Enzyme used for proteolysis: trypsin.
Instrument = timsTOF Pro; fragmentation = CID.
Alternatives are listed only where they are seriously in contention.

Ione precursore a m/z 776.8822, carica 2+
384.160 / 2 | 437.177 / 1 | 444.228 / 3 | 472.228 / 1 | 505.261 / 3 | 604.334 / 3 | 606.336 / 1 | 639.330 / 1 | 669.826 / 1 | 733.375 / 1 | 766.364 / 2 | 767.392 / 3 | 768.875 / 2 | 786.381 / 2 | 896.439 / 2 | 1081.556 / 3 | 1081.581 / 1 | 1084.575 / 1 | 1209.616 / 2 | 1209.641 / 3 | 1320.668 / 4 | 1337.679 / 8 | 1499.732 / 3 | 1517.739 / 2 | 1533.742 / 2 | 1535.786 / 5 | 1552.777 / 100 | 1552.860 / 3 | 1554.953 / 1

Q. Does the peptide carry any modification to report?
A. Yes, list carbamidomethylation on C11.

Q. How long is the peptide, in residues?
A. 14 residues long.

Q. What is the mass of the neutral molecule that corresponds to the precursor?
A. 1551.750 Da. Working: subtract the proton mass 1.00728 from the m/z, then multiply by 2.

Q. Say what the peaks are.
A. 505.261 y4; 604.334 y5; 767.392 y6; 896.439 y7; 1081.556 y9; 1209.616 y11; 1337.679 y12; 733.375 y13++; 786.381 b8; 384.160 b4-NH3; 639.330 b7-H2O; 1552.777 precursor

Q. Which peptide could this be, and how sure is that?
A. SQQGAGKEYVC(cam)VAR
Estimated confidence: 99%

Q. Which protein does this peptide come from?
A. H/ACA ribonucleoprotein complex subunit 4 (CBF5, Q9LD90), residues 136 to 149 (other genes whose proteins hold it: 3).

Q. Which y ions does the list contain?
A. y4, y5, y6, y7, y9, y11, y12 and y13.

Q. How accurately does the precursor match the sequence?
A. The calculated m/z is 776.8805, so the error is +2.2 ppm.

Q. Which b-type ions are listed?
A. b8.